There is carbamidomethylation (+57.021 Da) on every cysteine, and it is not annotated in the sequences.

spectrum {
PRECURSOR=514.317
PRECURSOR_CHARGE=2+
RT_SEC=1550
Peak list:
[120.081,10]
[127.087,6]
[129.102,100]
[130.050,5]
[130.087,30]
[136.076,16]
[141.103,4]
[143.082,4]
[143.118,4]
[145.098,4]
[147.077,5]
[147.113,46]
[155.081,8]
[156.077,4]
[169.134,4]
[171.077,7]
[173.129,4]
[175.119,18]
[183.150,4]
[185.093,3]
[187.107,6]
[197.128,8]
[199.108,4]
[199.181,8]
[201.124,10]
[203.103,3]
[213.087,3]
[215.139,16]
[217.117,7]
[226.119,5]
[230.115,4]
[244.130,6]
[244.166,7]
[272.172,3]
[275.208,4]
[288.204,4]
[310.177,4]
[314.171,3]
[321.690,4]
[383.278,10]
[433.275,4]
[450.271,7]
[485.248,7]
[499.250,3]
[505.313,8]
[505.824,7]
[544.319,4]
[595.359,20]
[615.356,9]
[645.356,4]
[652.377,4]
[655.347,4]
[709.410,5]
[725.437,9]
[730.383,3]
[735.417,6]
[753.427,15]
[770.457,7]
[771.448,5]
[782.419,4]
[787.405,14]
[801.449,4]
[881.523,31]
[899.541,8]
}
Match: LIRPDGTKK
Match confidence: confident, 99%
Calculated monoisotopic mass: 1026.6186 Da; Matched intensity: 50%; Backbone bonds with an ion: 6 of 8; Termini: one end was not made by the enzyme
Annotation: [(129.10, "y(1)-H2O"), (147.11, "y(1)"), (881.52, "b(8)"), (130.09, "y(1)-NH3"), (595.36, "b(5)"), (753.43, "b(7)"), (383.28, "b(3)"), (199.18, "a(2)"), (505.31, "prec-H2O++"), (735.42, "b(7)-H2O"), (275.21, "y(2)"), (433.28, "y(4)"), (645.36, "y(6)"), (652.38, "b(6)"), (801.45, "y(7)"), (499.25, "int PDGTK")]

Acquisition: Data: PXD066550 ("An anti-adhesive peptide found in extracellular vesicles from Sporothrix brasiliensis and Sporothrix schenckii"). The sample was sourced from Sporothrix sp. EVs lyophilized, bead-lysed in 8 M urea, reduced (DTT), alkylated (iodoacetamide), trypsin-digested, stage-tip desalted; nanoLC C18 90-min gradient on Orbitrap Exploris 480, DDA with HCD. Protease: trypsin. MS2 spectra: HCD, acquired on Orbitrap Exploris 480.